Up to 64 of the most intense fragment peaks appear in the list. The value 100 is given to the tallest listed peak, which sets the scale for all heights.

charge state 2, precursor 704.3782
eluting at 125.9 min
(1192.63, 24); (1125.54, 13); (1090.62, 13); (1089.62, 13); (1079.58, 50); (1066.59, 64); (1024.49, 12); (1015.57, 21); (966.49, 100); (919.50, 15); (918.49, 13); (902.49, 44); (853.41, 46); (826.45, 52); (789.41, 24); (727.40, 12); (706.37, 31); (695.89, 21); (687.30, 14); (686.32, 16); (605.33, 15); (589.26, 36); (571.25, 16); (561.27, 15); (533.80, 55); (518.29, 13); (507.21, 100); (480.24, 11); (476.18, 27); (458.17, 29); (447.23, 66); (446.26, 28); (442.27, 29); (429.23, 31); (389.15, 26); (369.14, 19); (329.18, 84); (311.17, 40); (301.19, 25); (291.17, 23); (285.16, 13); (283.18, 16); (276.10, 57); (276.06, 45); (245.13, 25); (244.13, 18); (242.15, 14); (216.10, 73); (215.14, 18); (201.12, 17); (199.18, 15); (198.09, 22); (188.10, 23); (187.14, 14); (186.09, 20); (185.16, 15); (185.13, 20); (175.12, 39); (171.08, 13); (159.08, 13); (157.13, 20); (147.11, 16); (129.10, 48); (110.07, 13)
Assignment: NTLIIM(ox)TSNIGSK
Match probability: 50%
Alternatives: NTLLIM(ox)TSNIGSK [50%]
The sequence fits with Ile and with Leu.
Matched peaks (first sequence):
y1	147.11
y3	291.17
y5	518.29
y6	605.33
y7	706.37
y8	853.41
y9	966.49
y10	1079.58
b2	216.10
b3	329.18
b4	442.27
y1-H2O	129.10
y8-CH4SO	789.41
y9-CH4SO	902.49
b2-H2O	198.09
b3-H2O	311.17
a2	188.10
a3	301.19
internal NIG	285.16

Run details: Sample conditions: organism: Synechococcus; treatment: cyanophage infection. The protease here was trypsin. The measurements used Q Exactive as the mass spectrometer and HCD for fragmentation.